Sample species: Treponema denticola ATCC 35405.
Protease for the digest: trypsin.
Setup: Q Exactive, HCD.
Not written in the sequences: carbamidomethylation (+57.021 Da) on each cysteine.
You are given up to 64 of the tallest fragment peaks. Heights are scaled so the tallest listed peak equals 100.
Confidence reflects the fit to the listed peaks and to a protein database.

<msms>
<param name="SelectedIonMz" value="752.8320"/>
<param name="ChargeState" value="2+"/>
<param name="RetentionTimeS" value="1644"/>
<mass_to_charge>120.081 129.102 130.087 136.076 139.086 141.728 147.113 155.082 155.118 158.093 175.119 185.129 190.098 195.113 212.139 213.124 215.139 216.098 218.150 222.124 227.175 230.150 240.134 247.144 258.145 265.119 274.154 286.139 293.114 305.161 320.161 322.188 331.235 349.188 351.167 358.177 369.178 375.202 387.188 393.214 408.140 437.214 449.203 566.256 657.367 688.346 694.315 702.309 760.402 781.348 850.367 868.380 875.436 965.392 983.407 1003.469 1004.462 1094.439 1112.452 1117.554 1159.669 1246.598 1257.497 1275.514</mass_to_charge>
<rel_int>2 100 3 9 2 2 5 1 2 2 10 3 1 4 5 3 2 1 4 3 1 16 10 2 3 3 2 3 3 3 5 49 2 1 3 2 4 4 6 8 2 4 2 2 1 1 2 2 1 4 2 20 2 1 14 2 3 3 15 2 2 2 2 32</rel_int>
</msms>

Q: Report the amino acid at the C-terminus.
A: The residue is arginine (R).

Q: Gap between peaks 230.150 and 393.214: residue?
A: A residue mass of 163.063, that of tyrosine (Y), matches the observed gap of 163.064.

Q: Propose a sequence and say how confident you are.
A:
1) TKYEDSSQEDFR [0.99]

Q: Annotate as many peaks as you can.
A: y1 (175.119); y2 (322.188); y3 (437.214); y4 (566.256); y5 (694.315); y6 (781.348); y7 (868.380); y8 (983.407); y9 (1112.452); y10 (1275.514); y11²⁺ (702.309); b2 (230.150); b3 (393.214); y1-NH3 (158.093); y2-NH3 (305.161); y7-H2O (850.367); y8-H2O (965.392); y9-H2O (1094.439); y10-H2O (1257.497); b2-H2O (212.139); b2-NH3 (213.124); b3-H2O (375.202); SQ internal (216.098); YE-CO internal (265.119); YE internal (293.114); YED internal (408.140); imm F (120.081); imm Y (136.076)

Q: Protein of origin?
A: Uncharacterized protein (TDE_0443, Q73QK0), residues 169 to 180.